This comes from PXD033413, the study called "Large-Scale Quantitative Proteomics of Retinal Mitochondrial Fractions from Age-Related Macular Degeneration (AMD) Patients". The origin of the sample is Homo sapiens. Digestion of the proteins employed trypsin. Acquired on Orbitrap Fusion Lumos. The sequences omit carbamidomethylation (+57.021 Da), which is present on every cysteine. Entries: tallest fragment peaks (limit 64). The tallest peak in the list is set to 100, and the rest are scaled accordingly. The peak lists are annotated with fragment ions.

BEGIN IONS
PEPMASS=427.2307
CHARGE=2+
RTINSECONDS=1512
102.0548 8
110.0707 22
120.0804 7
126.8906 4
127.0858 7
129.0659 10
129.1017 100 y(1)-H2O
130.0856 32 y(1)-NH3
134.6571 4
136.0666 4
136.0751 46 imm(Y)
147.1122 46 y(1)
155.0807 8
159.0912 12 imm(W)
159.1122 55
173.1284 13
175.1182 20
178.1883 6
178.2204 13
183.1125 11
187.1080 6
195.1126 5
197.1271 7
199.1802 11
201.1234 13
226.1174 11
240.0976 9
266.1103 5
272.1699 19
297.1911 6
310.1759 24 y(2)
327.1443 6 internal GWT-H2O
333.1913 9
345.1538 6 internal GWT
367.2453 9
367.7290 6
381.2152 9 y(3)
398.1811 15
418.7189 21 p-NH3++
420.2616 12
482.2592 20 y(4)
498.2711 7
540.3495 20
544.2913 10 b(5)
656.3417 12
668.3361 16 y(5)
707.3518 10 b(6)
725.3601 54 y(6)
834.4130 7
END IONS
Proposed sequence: KGWTAYK
Confidence in the match: 0.99
Modifications: none | Formula: C41H60N10O10 | Mass error: -3.0 ppm | Intensity explained: 52% | Bonds covered: 6 of 6 | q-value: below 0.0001 | Protein: Solute carrier family 23 member 2 (SLC23A2, Q9UGH3) | Residues the ladder does not order: none